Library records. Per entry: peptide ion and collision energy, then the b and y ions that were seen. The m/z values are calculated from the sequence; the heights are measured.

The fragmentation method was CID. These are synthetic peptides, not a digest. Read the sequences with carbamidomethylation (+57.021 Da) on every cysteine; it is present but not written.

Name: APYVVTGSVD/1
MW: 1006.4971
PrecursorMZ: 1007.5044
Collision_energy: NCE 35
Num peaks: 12
332.160 3 b3
431.229 18 b4
478.214 6 y5
530.297 44 b5
577.283 13 y6
631.345 20 b6
676.351 11 y7
688.366 27 b7
775.398 42 b8
839.415 11 y8
874.467 100 b9
936.467 1 y9

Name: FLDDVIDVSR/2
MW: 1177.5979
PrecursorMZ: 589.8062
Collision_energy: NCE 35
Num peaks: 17
175.119 2 y1
261.160 19 b2
262.151 13 y2
344.703 5 y6²⁺
361.219 47 y3
376.187 12 b3
476.246 45 y4
491.214 14 b4
516.272 7 y9²⁺
688.399 16 y6
703.366 15 b6
803.426 19 y7
818.393 7 b7
917.461 10 b8
918.453 100 y8
1004.494 2 b9
1031.537 4 y9

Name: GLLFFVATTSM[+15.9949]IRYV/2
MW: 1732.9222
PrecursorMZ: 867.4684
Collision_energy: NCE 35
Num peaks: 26
281.150 13 y2
284.197 3 b3
431.265 3 b4
437.251 49 y3
550.335 63 y4
578.334 8 b5
652.339 2 y11²⁺
677.402 21 b6
697.370 24 y5
725.874 4 y12²⁺
727.397 92 b13²⁺
748.439 24 b7
782.416 2 y13²⁺
784.402 37 y6
808.929 100 b14²⁺
849.487 51 b8
885.450 19 y7
950.535 15 b9
986.498 26 y8
1037.567 7 b10
1057.535 27 y9
1156.603 10 y10
1184.602 21 b11
1297.686 38 b12
1303.672 6 y11
1453.787 37 b13

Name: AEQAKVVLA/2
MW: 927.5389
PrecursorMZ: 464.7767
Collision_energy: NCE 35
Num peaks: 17
201.087 10 b2
203.139 21 y2
302.207 3 y3
329.146 7 b3
363.711 7 b7²⁺
364.737 23 y7²⁺
400.183 8 b4
401.276 6 y4
420.253 100 b8²⁺
429.258 10 y8²⁺
528.278 6 b5
529.371 8 y5
600.408 14 y6
627.346 7 b6
726.414 49 b7
728.466 23 y7
839.499 17 b8

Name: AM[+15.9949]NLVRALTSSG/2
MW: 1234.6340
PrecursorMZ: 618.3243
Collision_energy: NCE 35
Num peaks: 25
219.080 2 b2
250.103 11 y3
333.123 10 b3
351.151 24 y4
386.710 2 b7²⁺
443.252 5 b8²⁺
446.207 14 b4
452.267 3 y9²⁺
464.235 7 y5
493.776 17 b9²⁺
509.288 2 y10²⁺
535.272 9 y6
537.292 26 b10²⁺
545.275 14 b5
580.808 28 b11²⁺
582.806 11 y11²⁺
691.373 23 y7
701.376 12 b6
772.413 15 b7
790.442 22 y8
885.497 100 b8
903.526 4 y9
986.545 49 b9
1017.569 12 y10
1073.577 8 b10

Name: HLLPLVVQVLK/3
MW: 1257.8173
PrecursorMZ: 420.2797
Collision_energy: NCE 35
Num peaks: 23
130.602 3 y2²⁺
147.113 8 y1
231.147 14 b4²⁺
244.166 3 y4²⁺
260.197 11 y2
287.689 15 b5²⁺
293.700 53 y5²⁺
337.223 72 b6²⁺
343.234 42 y6²⁺
359.265 8 y3
364.234 21 b3
386.758 34 b7²⁺
399.776 2 y7²⁺
450.787 5 b8²⁺
461.287 19 b4
487.324 27 y4
500.321 47 b9²⁺
556.863 50 b10²⁺
574.371 86 b5
586.392 100 y5
673.440 35 b6
685.461 36 y6
999.635 1 b9

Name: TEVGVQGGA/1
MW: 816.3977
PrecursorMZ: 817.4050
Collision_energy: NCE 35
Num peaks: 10
330.166 4 b3
332.156 40 y4
387.187 10 b4
431.225 4 y5
486.256 36 b5
488.246 28 y6
587.315 100 y7
614.314 52 b6
671.336 33 b7
728.357 29 b8

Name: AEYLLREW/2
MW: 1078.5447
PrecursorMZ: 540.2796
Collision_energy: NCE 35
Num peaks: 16
201.087 36 b2
205.097 19 y1
334.140 16 y2
364.150 52 b3
373.713 1 b6²⁺
438.235 4 b7²⁺
440.240 52 y6²⁺
477.234 45 b4
490.241 89 y3
504.761 5 y7²⁺
590.318 39 b5
603.325 100 y4
716.409 60 y5
746.420 66 b6
875.462 53 b7
879.472 98 y6